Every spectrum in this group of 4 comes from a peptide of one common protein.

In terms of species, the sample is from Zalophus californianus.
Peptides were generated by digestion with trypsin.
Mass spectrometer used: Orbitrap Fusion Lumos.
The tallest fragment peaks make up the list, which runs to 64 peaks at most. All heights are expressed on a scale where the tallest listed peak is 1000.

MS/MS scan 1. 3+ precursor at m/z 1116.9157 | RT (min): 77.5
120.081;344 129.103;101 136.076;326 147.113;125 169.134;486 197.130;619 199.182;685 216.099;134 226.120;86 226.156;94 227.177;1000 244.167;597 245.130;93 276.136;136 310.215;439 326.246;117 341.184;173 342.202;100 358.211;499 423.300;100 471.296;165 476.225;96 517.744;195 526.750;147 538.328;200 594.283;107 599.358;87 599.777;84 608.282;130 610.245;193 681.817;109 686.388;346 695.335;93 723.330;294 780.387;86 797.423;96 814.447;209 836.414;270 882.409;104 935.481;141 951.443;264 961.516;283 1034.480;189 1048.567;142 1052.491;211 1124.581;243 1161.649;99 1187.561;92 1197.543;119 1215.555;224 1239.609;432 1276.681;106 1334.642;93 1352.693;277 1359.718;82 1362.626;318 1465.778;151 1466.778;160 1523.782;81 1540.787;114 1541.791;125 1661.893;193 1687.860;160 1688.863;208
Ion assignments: y1 +K = 147.113, y2 +P = 244.167, y3 +N = 358.211, y4 +I = 471.296, y5 +Q = 599.358, y6 +S = 686.388, y7 +Q = 814.447, y8 +F = 961.516, y9 +Y = 1124.581, y10 +D = 1239.609, y11 +I = 1352.693, y12 +L = 1465.778, y14 +PV = 1661.893, b2 +LL = 227.177, b3 +V = 326.246, b4 +P = 423.300, b8 = 935.481, b9 +L = 1048.567, b10 +L = 1161.649, b11 +D = 1276.681, b13 +TY = 1540.787, b14 +F = 1687.860, y1-18 = 129.103, y2-18 = 226.156, y3-17 = 341.184, y7-17 = 797.423, b12-18 = 1359.718, a2 = 199.182, int(VP-28) = 169.134, int(VP) = 197.130, int(QS) = 216.099, int(PQ) = 226.120, int(FP) = 245.130, int(FQ) = 276.136, int(LVP) = 310.215, int(LLD) = 342.202, int(PVLID) = 538.328, int(PQC(cam)SH) = 610.245, int(PQC(cam)SHL) = 723.330, imm(F) = 120.081, imm(Y) = 136.076, y12 M+1 = 1466.778, b13 M+1 = 1541.791, b14 M+1 = 1688.863
Call: LLVPQC(cam)SHLLDTYFPVLIDYFQSQINPK (0.99)

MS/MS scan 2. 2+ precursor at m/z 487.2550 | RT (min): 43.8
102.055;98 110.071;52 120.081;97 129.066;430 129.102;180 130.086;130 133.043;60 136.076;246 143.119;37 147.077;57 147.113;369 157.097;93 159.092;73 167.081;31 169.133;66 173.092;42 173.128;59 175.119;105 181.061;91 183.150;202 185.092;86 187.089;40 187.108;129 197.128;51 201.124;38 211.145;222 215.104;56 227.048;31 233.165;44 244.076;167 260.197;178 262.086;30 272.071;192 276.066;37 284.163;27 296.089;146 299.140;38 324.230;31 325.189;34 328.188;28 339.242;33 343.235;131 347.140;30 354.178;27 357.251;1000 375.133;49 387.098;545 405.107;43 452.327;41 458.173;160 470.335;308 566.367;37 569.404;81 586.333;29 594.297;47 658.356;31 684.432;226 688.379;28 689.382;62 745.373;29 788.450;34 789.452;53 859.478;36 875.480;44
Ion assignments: y1 +K = 147.113, y2 +L = 260.197, y3 +P = 357.251, y4 +L = 470.335, y5 +V = 569.404, y6 +D = 684.432, b3 +EC(cam)D = 405.107, y1-18 = 129.102, y1-17 = 130.086, y3-18 = 339.242, y4-18 = 452.327, b2-18 = 272.071, b3-18 = 387.098, a1 = 102.055, a2 = 262.086, int(LP-28) = 183.150, int(DV-28) = 187.108, int(LP) = 211.145, int(DV) = 215.104, int(C(cam)D) = 276.066, int(LPL) = 324.230, int(DVL) = 328.188, int(C(cam)DV) = 375.133, imm(C(cam)) = 133.043
Call: EC(cam)DVLPLK (0.99)

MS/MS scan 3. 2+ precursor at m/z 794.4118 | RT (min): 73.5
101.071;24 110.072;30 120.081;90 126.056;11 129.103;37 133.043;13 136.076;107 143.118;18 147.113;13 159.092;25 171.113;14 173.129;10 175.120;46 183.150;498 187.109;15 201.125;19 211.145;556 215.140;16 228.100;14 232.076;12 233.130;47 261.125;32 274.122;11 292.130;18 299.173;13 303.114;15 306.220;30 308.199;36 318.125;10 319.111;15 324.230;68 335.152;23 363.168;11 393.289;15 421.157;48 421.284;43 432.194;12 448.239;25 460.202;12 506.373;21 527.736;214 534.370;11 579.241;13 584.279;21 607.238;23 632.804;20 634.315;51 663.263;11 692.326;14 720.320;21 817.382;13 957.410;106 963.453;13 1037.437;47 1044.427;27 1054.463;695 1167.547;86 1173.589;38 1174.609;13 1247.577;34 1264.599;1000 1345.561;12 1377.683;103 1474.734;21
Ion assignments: y1 +R = 175.120, y2 +C(cam) = 335.152, y3 +L = 448.239, y4 +W = 634.315, y6 +YC(cam) = 957.410, y7 +P = 1054.463, y7^2 = 527.736, y8 +L = 1167.547, y8^2 = 584.279, y9 +P = 1264.599, y9^2 = 632.804, y10 +I = 1377.683, y11 +P = 1474.734, b2 +LP = 211.145, b3 +I = 324.230, b4 +P = 421.284, b5 +L = 534.370, y2-17 = 318.125, y7-17 = 1037.437, y9-17 = 1247.577, b3-18 = 306.220, a2 = 183.150, a4 = 393.289, a5 = 506.373, int(PY-28) = 233.130, int(PY) = 261.125, int(LC(cam)) = 274.122, int(PIP) = 308.199, int(PYC(cam)) = 421.157, int(C(cam)WL) = 460.202, int(PYC(cam)W) = 607.238, int(PYC(cam)WL) = 720.320, imm(C(cam)) = 133.043, imm(Y) = 136.076, imm(W) = 159.092
Call: LPIPLPYC(cam)WLC(cam)R (0.99)

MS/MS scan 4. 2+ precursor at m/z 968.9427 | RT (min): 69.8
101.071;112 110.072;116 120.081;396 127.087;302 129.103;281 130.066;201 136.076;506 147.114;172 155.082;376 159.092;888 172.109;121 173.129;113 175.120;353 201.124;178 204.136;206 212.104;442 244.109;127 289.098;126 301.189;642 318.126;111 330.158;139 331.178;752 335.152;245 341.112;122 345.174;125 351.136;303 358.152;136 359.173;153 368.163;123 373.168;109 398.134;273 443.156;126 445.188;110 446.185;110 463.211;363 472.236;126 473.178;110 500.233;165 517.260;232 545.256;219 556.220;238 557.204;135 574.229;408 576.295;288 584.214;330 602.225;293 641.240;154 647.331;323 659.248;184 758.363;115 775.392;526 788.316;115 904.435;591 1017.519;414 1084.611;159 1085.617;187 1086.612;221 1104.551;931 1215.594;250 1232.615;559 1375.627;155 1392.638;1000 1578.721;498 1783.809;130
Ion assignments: y1 +R = 175.120, y2 +C(cam) = 335.152, y3 +Q = 463.211, y4 +L = 576.295, y5 +A = 647.331, y6 +Q = 775.392, y7 +E = 904.435, y8 +L = 1017.519, y9 +S = 1104.551, y10 +Q = 1232.615, y11 +C(cam) = 1392.638, y12 +W = 1578.721, b2 +GP = 155.082, b3 +G = 212.104, b4 +F = 359.173, b5 +W = 545.256, y2-17 = 318.126, y3-17 = 446.185, y6-17 = 758.363, y10-17 = 1215.594, y11-17 = 1375.627, a2 = 127.087, a4 = 331.178, a5 = 517.260, int(SL-28) = 173.129, int(SL) = 201.124, int(C(cam)Q) = 289.098, imm(Q) = 101.071, imm(F) = 120.081, imm(W) = 159.092
Call: GPGFWC(cam)QSLEQALQC(cam)R (0.99)

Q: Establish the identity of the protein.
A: Pulmonary surfactant-associated protein B (SFTPB, A0A6J2FIS9).

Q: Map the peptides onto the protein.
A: GPGFWCQSLEQALQCR (34-49), ECDVLPLK (98-105), LLVPQCSHLLDTYFPVLIDYFQSQINPK (106-133), LPIPLPYCWLCR (180-191).

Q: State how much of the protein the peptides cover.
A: The coverage comes to 64 of 364 residues, or 18%.